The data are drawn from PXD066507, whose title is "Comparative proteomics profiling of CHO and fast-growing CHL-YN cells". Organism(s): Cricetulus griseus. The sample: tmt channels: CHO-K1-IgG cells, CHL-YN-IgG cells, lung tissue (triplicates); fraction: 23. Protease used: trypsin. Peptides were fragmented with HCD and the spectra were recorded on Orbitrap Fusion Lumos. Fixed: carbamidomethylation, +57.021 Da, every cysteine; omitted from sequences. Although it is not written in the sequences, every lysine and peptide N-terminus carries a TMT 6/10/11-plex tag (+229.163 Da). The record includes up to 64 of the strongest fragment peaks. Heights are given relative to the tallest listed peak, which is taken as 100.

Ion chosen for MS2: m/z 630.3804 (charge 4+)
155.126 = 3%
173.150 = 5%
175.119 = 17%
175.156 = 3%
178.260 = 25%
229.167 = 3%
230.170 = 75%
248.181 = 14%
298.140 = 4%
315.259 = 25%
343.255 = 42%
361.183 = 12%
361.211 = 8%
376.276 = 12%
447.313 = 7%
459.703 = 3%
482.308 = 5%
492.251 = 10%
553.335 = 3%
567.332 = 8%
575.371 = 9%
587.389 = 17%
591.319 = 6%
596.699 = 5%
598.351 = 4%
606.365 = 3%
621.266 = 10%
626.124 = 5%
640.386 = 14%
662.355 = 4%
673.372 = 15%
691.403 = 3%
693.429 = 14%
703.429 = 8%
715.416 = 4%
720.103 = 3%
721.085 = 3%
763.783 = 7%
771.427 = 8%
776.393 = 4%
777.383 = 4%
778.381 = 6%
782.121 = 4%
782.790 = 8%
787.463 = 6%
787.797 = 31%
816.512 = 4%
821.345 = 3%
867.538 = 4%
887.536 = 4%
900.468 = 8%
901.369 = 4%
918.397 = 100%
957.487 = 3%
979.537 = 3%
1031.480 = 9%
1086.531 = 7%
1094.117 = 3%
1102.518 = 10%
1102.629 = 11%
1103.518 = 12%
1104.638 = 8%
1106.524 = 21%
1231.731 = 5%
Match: MMVANKPDKIQQAK
Certainty: almost certain, 99%
Monoisotopic mass: 2517.4946 Da
Precursor mass error: -0.9 ppm
Explained intensity: 30%
Observed mass: 2517.492 Da
Residues whose order the peaks leave open: P7-D8
Assigned peaks: 230.170 tag ion; 361.211 b1; 376.276 y1; 447.313 y2; 492.251 b2; 567.332 b6++; 575.371 y3; 587.389 y6++; 591.319 b3; 626.124 p-NH3++++; 662.355 b4; 673.372 b8++; 691.403 b12+++; 693.429 y8++; 703.429 y4; 720.103 y13+++; 776.393 b5; 816.512 y5
Probably mixed in: LPAEMEGER [z=2] - 175.119 y1; 361.183 y3; 621.266 y5; 640.386 b4; 771.427 b5; 821.345 y7; 900.468 b6; 918.397 y8; 957.487 b7; 1086.531 b8